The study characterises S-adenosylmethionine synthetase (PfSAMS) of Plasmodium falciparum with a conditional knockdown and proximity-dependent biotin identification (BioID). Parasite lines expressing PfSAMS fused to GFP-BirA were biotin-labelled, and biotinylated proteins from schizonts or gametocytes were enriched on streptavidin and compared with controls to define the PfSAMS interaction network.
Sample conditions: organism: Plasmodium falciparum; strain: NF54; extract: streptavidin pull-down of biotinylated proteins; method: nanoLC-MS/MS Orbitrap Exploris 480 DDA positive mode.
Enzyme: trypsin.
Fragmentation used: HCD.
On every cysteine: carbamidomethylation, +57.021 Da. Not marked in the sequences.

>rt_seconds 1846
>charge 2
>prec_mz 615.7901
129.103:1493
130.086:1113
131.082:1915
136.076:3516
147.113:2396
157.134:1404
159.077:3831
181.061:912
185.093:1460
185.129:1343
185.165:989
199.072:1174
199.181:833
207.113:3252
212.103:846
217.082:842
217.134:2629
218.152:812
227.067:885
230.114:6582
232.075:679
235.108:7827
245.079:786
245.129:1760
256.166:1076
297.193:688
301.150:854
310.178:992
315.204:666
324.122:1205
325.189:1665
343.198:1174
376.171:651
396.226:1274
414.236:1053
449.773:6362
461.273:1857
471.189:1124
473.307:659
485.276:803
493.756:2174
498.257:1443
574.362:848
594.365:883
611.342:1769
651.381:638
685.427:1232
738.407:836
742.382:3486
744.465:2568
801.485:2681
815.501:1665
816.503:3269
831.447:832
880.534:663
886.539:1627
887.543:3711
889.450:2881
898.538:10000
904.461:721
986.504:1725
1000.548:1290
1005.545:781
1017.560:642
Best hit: EDPFMLSTYK [0.99]
Calculated mass: 1229.5638 Da
Mass error: +1.5 ppm
Intensity explained: 24%
Neutral mass: 1229.566 Da
Stretches of unproven order: E1-D2, S7-T8
Matched peaks: {"y1": 147.11, "y2": 310.18, "y4": 498.26, "y5": 611.34, "y6": 742.38, "y7": 889.45, "y8": 986.50, "y8^2+": 493.76, "b2": 245.08, "y1-H2O": 129.10, "y1-NH3": 130.09, "b2-H2O": 227.07, "b3-H2O": 324.12, "b4-H2O": 471.19, "a2": 217.08, "int PFM": 376.17, "Y immonium": 136.08}
Probable co-eluting peptide: YAVPGGLIGVGTK/2 at m/z 616.36, with b2 235.11, y5 461.27, y8 744.47, y9 801.49, y10 898.54